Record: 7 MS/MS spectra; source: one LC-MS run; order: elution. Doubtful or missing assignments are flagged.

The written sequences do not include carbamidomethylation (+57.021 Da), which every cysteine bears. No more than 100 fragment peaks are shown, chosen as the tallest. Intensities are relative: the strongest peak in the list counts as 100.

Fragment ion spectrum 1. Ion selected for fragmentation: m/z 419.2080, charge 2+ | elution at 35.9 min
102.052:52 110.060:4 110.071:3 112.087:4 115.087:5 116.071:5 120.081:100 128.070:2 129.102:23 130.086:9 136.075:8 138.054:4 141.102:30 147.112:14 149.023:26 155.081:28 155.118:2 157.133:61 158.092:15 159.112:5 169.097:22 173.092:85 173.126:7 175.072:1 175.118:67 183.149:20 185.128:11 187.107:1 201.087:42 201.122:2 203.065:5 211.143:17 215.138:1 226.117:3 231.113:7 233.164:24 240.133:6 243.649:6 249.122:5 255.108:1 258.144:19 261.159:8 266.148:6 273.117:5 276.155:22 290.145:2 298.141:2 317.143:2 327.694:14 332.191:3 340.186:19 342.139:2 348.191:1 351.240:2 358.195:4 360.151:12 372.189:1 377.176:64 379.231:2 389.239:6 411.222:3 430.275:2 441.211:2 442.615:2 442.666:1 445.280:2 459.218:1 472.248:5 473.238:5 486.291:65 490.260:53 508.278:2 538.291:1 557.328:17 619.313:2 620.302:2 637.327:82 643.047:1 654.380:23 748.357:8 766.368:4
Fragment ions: 175.118 is y1 | 290.145 is y2 | 377.176 is y3 | 490.260 is y4 | 637.327 is y5 | 766.368 is y6 | 201.087 is b2 | 158.092 is y1-17 | 273.117 is y2-17 | 360.151 is y3-17 | 472.248 is y4-18 | 473.238 is y4-17 | 619.313 is y5-18 | 620.302 is y5-17 | 748.357 is y6-18 | 173.092 is a2 | 173.126 is internal LS-28 | 175.072 is internal SD-28 | 201.122 is internal LS | 203.065 is internal SD | 233.164 is internal FL-28 | 261.159 is internal FL | 348.191 is internal FLS | 112.087 is R-17 immonium | 120.081 is F immonium
Candidates, best first:
1) AEFLSDR - 99%
PTMs: none; Neutral mass: 836.401 Da

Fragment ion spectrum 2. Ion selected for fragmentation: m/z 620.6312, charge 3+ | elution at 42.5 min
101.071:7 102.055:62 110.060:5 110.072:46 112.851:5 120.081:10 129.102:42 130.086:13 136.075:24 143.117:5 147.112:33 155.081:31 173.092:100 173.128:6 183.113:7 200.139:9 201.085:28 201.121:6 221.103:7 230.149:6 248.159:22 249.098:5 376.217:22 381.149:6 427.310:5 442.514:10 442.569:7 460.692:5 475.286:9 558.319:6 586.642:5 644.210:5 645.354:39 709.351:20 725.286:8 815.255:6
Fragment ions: 147.112 is y1 | 248.159 is y2 | 376.217 is y4 | 475.286 is y5 | 709.351 is y7 | 201.085 is b2 | 129.102 is y1-18 | 130.086 is y1-17 | 230.149 is y2-18 | 558.319 is y6-64 | 645.354 is y7-64 | 173.092 is a2 | 173.128 is internal LS-28 | 183.113 is internal LS-18 | 201.121 is internal LS | 381.149 is internal DQH | 101.071 is Q immonium | 102.055 is E immonium | 110.072 is H immonium
Candidates, best first:
1) AETDQHENLLSM(ox)VGATK - 90%
PTMs: oxidation on M12; Neutral mass: 1858.872 Da

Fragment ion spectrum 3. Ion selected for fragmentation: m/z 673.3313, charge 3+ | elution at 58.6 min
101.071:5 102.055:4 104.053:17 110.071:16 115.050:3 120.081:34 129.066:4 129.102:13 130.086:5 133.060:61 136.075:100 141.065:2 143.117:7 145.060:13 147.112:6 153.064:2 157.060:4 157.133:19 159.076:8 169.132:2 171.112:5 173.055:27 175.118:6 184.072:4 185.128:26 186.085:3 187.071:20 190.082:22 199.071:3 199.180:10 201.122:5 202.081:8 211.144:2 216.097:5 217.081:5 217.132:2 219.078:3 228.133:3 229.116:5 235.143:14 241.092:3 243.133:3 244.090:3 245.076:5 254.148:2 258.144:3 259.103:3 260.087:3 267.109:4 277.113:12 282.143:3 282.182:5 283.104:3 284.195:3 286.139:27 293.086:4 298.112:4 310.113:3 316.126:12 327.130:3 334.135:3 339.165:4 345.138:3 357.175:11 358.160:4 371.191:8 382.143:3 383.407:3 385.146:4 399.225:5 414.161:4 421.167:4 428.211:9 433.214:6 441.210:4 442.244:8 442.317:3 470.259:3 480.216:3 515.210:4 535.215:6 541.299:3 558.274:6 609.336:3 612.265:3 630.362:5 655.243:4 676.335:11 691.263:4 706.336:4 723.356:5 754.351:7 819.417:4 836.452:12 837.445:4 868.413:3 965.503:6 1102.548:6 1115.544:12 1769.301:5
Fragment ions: 175.118 is y1 | 433.214 is y4 | 676.335 is y6 | 558.274 is y10^2 | 187.071 is b2 | 286.139 is b3 | 399.225 is b4 | 159.076 is a2 | 258.144 is a3 | 102.055 is E immonium | 120.081 is F immonium
Candidates, best first:
1) DAVILDEFPDNIKDNSGR - 90%
PTMs: none; Neutral mass: 2016.972 Da

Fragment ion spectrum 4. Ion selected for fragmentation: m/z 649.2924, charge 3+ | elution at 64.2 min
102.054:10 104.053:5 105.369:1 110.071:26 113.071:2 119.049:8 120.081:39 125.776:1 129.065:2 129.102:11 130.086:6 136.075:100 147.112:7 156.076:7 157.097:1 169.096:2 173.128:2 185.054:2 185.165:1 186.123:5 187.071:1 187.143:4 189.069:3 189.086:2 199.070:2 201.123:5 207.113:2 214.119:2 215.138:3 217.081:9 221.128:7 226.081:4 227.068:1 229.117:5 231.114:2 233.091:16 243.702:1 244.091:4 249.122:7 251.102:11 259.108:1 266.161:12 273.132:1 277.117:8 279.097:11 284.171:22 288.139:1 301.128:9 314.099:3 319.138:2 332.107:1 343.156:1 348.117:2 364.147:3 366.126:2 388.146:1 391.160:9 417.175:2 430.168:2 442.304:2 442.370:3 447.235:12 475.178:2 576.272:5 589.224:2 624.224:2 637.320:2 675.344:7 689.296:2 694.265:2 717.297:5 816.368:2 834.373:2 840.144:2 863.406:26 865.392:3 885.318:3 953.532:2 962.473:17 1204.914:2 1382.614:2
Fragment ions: 147.112 is y1 | 284.171 is y2 | 447.235 is y3 | 576.272 is y4 | 675.344 is y5 | 863.406 is y7 | 962.473 is y8 | 279.097 is b2 | 366.126 is b3 | 885.318 is b7 | 129.102 is y1-18 | 130.086 is y1-17 | 266.161 is y2-18 | 348.117 is b3-18 | 624.224 is b5-18 | 251.102 is a2 | 157.097 is internal VG | 186.123 is internal NV-28 | 189.069 is internal GM | 189.086 is internal SE-28 | 199.070 is internal SE-18 | 201.123 is internal VE-28 | 214.119 is internal NV | 217.081 is internal SE | 226.081 is internal EN-18 | 229.117 is internal VE | 231.114 is internal MV | 244.091 is internal EN | 249.122 is internal EF-28 | 259.108 is internal EF-18 | 273.132 is internal YH-28 | 277.117 is internal EF | 288.139 is internal VGM | 301.128 is internal YH | 314.099 is internal DSE-18 | 332.107 is internal DSE | 364.147 is internal SEF | 391.160 is internal FEN | 430.168 is internal EYH | 102.054 is E immonium | 104.053 is M immonium | 110.071 is H immonium | 120.081 is F immonium | 136.075 is Y immonium
Candidates, best first:
1) YDSEFENVVGMVEYHK - 99%
PTMs: none; Neutral mass: 1944.855 Da

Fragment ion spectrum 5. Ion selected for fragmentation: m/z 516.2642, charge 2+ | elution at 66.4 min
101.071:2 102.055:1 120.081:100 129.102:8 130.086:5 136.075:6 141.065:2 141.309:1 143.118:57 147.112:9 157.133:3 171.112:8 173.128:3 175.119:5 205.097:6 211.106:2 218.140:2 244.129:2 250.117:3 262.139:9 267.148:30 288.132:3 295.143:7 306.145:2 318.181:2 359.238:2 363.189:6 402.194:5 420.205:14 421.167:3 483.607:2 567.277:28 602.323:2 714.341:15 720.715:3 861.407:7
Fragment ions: 147.112 is y1 | 262.139 is y2 | 363.189 is y3 | 420.205 is y4 | 567.277 is y5 | 714.341 is y6 | 861.407 is y7 | 171.112 is b2 | 318.181 is b3 | 129.102 is y1-18 | 130.086 is y1-17 | 244.129 is y2-18 | 402.194 is y4-18 | 143.118 is a2 | 205.097 is internal FG | 267.148 is internal FF-28 | 288.132 is internal FGT-18 | 295.143 is internal FF | 306.145 is internal FGT | 120.081 is F immonium
Candidates, best first:
1) GIFFFGTDK - 99%
PTMs: none; Neutral mass: 1030.514 Da

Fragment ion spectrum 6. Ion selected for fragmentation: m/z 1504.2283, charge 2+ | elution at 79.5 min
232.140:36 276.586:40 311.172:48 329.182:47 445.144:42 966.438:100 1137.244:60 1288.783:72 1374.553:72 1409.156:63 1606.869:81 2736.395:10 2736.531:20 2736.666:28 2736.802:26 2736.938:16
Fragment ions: 232.140 is y2 | 966.438 is y8 | 329.182 is b3 | 311.172 is b3-18
Candidates, best first:
1) INTVTGTLSDLTGYSNLQYYDDDLLGR - 60%
2) something unlisted - 40%
Neutral mass: 3006.442 Da

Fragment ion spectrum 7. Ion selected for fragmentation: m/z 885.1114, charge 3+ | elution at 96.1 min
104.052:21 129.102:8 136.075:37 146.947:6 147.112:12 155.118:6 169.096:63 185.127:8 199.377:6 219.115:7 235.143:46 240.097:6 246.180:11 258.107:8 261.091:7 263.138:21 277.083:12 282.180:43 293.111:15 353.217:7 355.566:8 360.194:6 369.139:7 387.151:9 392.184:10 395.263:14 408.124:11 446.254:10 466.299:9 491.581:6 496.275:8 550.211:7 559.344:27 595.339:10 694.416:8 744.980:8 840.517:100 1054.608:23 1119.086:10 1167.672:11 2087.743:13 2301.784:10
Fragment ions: 147.112 is y1 | 246.180 is y2 | 446.254 is y4 | 559.344 is y5 | 840.517 is y8 | 1054.608 is y10 | 263.138 is b2 | 392.184 is b3 | 129.102 is y1-18 | 235.143 is a2 | 169.096 is internal PA | 185.127 is internal AI | 240.097 is internal EQ-18 | 258.107 is internal EQ | 261.091 is internal ME | 277.083 is internal EM(ox) | 282.180 is internal PAI | 293.111 is internal YE | 360.194 is internal M(ox)VL | 369.139 is internal EEQ-18 | 387.151 is internal EEQ | 395.263 is internal PAII | 408.124 is internal MEM(ox) | 466.299 is internal PAIIA | 550.211 is internal YEEQ | 595.339 is internal PAIIAE | 104.052 is M immonium | 136.075 is Y immonium
Candidates, best first:
1) VYEEQISMMEM(ox)VLDVPAIIAEVK - 35%
2) VYEEQISM(ox)MEMVLDVPAIIAEVK - 25%
3) VYEEQISMM(ox)EMVLDVPAIIAEVK - 25%
Neutral mass: 2652.312 Da

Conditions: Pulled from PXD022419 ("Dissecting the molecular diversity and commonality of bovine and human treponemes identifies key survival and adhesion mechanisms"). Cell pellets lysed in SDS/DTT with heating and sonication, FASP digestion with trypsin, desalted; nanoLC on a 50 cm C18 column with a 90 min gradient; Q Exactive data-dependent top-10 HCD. Digestion enzyme: trypsin. These spectra were measured on Q Exactive.